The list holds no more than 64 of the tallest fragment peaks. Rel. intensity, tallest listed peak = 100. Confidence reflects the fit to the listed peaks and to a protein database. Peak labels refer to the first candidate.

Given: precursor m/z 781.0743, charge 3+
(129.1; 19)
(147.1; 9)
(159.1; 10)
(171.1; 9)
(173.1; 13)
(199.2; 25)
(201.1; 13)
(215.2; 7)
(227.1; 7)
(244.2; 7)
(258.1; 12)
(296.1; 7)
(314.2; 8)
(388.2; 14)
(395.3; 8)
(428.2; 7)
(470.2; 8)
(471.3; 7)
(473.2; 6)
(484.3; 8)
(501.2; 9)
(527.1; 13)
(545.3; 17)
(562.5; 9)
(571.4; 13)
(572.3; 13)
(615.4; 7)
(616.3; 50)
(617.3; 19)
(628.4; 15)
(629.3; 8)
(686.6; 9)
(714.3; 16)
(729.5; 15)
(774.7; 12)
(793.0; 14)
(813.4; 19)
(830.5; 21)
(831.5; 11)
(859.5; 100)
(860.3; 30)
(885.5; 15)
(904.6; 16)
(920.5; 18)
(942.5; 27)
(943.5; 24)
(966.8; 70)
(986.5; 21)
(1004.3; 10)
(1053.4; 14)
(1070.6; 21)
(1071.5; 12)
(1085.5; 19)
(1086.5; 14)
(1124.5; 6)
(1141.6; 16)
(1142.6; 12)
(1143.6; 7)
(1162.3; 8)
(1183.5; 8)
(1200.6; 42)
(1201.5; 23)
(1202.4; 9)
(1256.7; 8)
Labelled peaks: y5 (616.3); b11 (1200.6); b11+i (1201.5); b9 (986.5); y7 (830.5); y1-18 (129.1); y5+i (617.3); b10 (1085.5); y7-17 (813.4); y10 (1141.6); y6 (729.5); y3 (388.2); b10+i (1086.5); a2 (173.1); y10^2 (571.4); b2 (201.1); y10+i (1142.6); y7+i (831.5); y1 (147.1); y10-18^2 (562.5); y4-18 (501.2); y11 (1256.7); b11-17 (1183.5); b5 (615.4)
ID: SLEERENAGVDPTLTIPMIQK [99%]
Modified residues: none
Molecular formula: C100H169N27O35S
Bonds covered: 10 of 20
Protein match: G-patch domain and KOW motifs-containing protein (Gpkow, Q56A08)
Organism: Mus musculus
Observed mass: 2340.201 Da

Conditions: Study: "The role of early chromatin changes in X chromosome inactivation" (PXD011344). Sample: Mus musculus. Cleaved with trypsin. Run on Orbitrap Fusion, fragmented with HCD. Fragment tolerance: 0.5 m/z.